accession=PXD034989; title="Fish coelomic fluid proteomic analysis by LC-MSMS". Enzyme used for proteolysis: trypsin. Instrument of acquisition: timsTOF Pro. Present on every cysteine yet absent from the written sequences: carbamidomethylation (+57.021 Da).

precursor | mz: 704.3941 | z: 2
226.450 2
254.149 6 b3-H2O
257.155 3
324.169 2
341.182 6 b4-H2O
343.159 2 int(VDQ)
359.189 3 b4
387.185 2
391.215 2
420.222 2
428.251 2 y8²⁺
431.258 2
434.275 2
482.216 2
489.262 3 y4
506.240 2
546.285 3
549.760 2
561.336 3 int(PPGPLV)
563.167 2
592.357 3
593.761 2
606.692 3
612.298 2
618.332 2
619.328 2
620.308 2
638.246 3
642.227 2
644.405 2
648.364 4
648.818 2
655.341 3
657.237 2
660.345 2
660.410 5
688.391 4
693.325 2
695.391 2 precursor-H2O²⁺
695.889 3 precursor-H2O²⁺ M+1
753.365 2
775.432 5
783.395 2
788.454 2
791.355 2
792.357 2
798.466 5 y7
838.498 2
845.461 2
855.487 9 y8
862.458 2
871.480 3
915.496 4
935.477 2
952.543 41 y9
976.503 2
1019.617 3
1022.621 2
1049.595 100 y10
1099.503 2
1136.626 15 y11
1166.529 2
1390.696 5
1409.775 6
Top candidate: GTISPPGPLVVDQK (0.90)
Modifications: none
Molecular formula: C63H106N16O20
Error: -2.3 ppm
Matched intensity: 61%
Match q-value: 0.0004
Neutral mass: 1406.774 Da
Residues whose order the peaks leave open: G1-I3, P8-V10, V11-K14